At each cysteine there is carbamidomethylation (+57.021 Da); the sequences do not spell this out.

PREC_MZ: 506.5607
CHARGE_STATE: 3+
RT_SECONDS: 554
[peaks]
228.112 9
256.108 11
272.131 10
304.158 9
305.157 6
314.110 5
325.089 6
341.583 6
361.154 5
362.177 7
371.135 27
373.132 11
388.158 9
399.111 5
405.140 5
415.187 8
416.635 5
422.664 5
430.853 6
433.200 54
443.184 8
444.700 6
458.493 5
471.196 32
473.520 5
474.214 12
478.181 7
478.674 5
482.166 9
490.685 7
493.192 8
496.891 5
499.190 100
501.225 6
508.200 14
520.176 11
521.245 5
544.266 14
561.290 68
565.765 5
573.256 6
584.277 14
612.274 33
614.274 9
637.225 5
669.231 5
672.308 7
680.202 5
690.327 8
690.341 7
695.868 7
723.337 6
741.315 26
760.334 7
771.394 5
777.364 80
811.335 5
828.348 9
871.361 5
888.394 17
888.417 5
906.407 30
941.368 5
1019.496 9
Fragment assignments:
304.158 → y(2)
433.200 → y(3)
561.290 → y(4)
690.341 → y(5)
777.364 → y(6)
906.407 → y(7)
1019.496 → y(8)
371.135 → b(3)
499.190 → b(4)
612.274 → b(5)
741.315 → b(6)
828.348 → b(7)
415.187 → y(3)-H2O
544.266 → y(4)-NH3
760.334 → y(6)-NH3
888.394 → y(7)-H2O
444.700 → y(7)-H2O 2+
565.765 → y(9)-NH3 2+
614.274 → y(10)-NH3 2+
256.108 → b(2)-H2O
482.166 → b(4)-NH3
471.196 → a(4)
584.277 → a(5)
474.214 → internal ESEK
Ranking:
* CLD[Dehydrated]QLESEKEER (confidence 80%)
Measured neutral mass: 1516.660 Da

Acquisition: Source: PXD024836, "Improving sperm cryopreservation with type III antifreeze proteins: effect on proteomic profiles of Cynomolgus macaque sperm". Recorded for this sample: organism: Macaca fascicularis; material: sperm. The peptides come from proteins digested with trypsin. The peptides were measured on timsTOF Pro.